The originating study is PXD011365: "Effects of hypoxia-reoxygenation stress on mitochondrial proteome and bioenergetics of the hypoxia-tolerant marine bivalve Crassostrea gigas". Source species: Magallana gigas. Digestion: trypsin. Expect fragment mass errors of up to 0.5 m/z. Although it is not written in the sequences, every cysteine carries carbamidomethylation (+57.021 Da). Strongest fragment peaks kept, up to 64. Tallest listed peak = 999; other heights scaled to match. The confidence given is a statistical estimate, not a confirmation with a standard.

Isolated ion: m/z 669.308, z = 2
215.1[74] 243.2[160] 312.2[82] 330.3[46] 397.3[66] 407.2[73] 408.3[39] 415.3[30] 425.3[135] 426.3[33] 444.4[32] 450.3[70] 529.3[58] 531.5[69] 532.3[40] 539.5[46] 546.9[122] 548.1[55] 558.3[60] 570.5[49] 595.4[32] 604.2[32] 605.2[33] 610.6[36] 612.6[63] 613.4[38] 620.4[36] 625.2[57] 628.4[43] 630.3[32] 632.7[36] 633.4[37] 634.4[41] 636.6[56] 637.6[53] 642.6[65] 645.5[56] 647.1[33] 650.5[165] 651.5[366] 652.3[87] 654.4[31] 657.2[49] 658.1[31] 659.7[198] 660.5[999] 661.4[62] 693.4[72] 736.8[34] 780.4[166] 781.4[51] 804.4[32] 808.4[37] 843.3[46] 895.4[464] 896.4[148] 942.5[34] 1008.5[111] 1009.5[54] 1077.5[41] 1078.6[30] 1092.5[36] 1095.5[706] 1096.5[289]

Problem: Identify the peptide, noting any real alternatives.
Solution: IESIDSNESTDK (99%)

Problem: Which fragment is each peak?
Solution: 215.1: a(2); 243.2: b(2); 312.2: b(3)-H2O; 330.3: b(3); 415.3: a(4); 425.3: b(4)-H2O; 426.3: b(4)-H2O M+1; 450.3: y(4); 558.3: b(5); 645.5: b(6); 660.5: precursor-H2O(2+); 693.4: y(6); 780.4: y(7); 781.4: y(7) M+1; 895.4: y(8); 896.4: y(8) M+1; 1008.5: y(9); 1009.5: y(9) M+1; 1077.5: y(10)-H2O; 1095.5: y(10); 1096.5: y(10) M+1

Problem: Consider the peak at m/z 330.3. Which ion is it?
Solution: The peak at m/z 330.3 comes from b(3), that is, the first 3 residues (IES), charge 1+.

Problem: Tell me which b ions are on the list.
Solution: b2, b3, b5 and b6.

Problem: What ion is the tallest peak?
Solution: At m/z 660.5: precursor-H2O(2+), corresponding to the whole peptide after loss of water.